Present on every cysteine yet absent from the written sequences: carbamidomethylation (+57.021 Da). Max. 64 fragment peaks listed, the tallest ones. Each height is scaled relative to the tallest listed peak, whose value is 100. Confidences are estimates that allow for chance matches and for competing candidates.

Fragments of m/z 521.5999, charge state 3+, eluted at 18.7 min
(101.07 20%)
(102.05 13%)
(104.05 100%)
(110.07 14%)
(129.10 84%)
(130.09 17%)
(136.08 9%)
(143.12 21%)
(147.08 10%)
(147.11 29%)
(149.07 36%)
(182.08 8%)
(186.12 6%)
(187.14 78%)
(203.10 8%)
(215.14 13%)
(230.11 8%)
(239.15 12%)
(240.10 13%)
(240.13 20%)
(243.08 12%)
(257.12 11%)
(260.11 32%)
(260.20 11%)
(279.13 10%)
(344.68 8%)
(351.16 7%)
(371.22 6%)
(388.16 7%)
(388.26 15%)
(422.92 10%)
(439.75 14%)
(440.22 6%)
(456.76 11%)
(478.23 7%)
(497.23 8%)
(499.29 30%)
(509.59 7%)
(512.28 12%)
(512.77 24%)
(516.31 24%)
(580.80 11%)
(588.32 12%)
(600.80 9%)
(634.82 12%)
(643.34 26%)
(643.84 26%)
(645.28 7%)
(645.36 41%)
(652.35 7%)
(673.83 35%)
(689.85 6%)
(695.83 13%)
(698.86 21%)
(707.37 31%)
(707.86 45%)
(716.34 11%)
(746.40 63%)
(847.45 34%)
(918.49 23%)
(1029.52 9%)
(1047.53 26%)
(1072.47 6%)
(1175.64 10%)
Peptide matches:
- MQQKEATTEQQLK	very strong
Formula: C64H111N19O24S | Intensity explained: 61% | Protein: Betaine--homocysteine S-methyltransferase 1 (BHMT, Q93088) | Position in protein: 383-395 | Taxon: Homo sapiens | Residues the ladder does not order: M1-Q2
Fragment assignments:
ion	m/z
y1 +K	147.11
y2 +L	260.20
y3 +Q	388.26
y4 +Q	516.31
y5 +E	645.36
y6 +T	746.40
y7 +T	847.45
y8 +A	918.49
y9 +E	1047.53
y10 +K	1175.64
y10++	588.32
y11++ +Q	652.35
b2 +MQ	260.11
b3 +Q	388.16
b6 +KEA	716.34
y1-H2O	129.10
y1-NH3	130.09
y3-NH3	371.22
y4-NH3	499.29
y9-H2O	1029.52
y11-H2O++	643.34
y11-NH3++	643.84
y12-H2O++	707.37
y12-NH3++	707.86
b2-NH3	243.08
TT internal	203.10
QQ internal	257.12
immonium Q	101.07
immonium E	102.05
immonium M	104.05

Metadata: Species sampled: Homo sapiens. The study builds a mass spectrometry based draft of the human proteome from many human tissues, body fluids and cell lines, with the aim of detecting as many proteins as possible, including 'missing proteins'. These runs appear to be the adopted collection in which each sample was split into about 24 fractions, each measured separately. How were the ions fragmented? By HCD.